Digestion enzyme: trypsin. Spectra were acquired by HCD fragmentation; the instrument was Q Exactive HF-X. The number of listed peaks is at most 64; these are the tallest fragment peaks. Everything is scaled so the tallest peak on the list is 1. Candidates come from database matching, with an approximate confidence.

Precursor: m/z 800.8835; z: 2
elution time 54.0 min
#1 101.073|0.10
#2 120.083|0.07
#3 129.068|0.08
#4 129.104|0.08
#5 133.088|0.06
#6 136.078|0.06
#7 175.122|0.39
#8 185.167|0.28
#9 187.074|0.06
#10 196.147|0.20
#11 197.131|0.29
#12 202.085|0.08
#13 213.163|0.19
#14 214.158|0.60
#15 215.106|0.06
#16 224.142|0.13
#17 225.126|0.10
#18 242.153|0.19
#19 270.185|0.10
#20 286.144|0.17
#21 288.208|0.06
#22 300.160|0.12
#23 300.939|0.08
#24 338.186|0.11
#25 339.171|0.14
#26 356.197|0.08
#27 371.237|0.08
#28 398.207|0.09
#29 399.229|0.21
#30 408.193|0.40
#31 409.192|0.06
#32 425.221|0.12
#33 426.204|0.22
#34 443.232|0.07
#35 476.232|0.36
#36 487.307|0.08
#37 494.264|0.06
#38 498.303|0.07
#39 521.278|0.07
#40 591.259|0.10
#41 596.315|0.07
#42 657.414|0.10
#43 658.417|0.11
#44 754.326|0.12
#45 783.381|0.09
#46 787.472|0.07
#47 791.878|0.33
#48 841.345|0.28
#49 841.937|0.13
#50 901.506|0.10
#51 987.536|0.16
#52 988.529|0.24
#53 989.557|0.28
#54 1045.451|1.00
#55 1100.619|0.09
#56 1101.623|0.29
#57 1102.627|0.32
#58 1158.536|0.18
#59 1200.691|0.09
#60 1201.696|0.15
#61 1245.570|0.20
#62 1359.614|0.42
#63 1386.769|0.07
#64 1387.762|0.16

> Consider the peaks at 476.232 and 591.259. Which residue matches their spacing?
The difference is 115.027, which corresponds to aspartate (D), residue mass 115.027.

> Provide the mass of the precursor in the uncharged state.
Mass (neutral) 1599.752 Da, computed as (m/z − 1.00728) × 2.

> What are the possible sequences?
QINSLGFSYDWDR
Estimated probability: 99%

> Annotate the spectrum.
175.122	y1
476.232	y3
591.259	y4
754.326	y5
1045.451	y8
1158.536	y9
1245.570	y10
1359.614	y11
242.153	b2
356.197	b3
443.232	b4
224.142	b2-H2O
225.126	b2-NH3
338.186	b3-H2O
339.171	b3-NH3
425.221	b4-H2O
426.204	b4-NH3
596.315	b6-NH3
101.073	a1
214.158	a2
791.878	p-H2O(2+)
202.085	int NS
120.083	immonium F
136.078	immonium Y

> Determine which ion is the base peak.
That peak, m/z 1045.451, is y8: the last 8 residues (GFSYDWDR), charge 1+.

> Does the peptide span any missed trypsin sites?
No missed cleavages.